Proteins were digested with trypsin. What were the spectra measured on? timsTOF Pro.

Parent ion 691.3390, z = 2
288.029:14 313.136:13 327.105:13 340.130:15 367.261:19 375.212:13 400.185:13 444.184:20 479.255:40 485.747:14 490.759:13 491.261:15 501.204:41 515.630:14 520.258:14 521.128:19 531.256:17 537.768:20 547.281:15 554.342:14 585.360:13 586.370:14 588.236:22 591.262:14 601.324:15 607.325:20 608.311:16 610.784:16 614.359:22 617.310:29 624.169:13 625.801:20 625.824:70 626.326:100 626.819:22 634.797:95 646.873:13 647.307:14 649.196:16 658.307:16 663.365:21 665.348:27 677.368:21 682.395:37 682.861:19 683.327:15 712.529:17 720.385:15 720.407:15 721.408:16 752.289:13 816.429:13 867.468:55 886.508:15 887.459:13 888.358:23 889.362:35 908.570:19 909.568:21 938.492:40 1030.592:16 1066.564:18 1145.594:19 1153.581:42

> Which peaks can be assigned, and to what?
y11²⁺ M+1 = 626.326; y11²⁺ = 625.824; y7 = 867.468; y10 = 1153.581; y4 = 479.255; y8 = 938.492; y11-NH3²⁺ = 617.310; b4 = 444.184; y5 = 607.325; y9 = 1066.564; y6 = 720.407

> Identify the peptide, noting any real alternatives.
MPSQAFLQFQGK
P(correct): 99%

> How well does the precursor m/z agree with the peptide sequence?
Calculation gives m/z 691.3503, hence an error of -16.3 ppm.